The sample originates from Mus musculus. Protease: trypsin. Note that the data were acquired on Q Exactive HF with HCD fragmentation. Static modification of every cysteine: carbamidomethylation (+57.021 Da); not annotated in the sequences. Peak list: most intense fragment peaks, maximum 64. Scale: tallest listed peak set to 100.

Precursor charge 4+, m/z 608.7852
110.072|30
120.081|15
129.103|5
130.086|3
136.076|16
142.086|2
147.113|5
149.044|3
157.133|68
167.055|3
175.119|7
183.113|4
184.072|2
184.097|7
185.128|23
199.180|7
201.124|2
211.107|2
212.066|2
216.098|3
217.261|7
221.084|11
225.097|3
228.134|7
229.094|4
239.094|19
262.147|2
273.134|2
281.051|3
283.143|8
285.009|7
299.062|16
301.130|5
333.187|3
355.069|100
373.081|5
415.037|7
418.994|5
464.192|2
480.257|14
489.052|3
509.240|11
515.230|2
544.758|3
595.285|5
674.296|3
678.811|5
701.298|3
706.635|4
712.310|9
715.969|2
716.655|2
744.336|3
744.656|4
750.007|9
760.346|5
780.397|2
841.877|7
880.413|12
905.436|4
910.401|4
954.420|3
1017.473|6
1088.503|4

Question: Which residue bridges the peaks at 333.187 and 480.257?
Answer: The gap comes to 147.070. The residue that fits is phenylalanine (F), residue mass 147.068.

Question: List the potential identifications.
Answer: ALLNNSHYYHMAHGK(+100.02)DFASR (prob. 99%)

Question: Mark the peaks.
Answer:
175.119 → y1
262.147 → y2
333.187 → y3
480.257 → y4
595.285 → y5
880.413 → y7
1017.473 → y8
509.240 → y8++
1088.503 → y9
544.758 → y9++
678.811 → y11++
760.346 → y12++
841.877 → y13++
910.401 → y14++
674.296 → y16+++
712.310 → y17+++
750.007 → y18+++
185.128 → b2
157.133 → a2
225.097 → int(SH)
228.134 → int(LN)
229.094 → int(NN)
273.134 → int(HY-CO)
301.130 → int(HY)
464.192 → int(HYY)
110.072 → immonium H
120.081 → immonium F
136.076 → immonium Y

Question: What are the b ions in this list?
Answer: b2.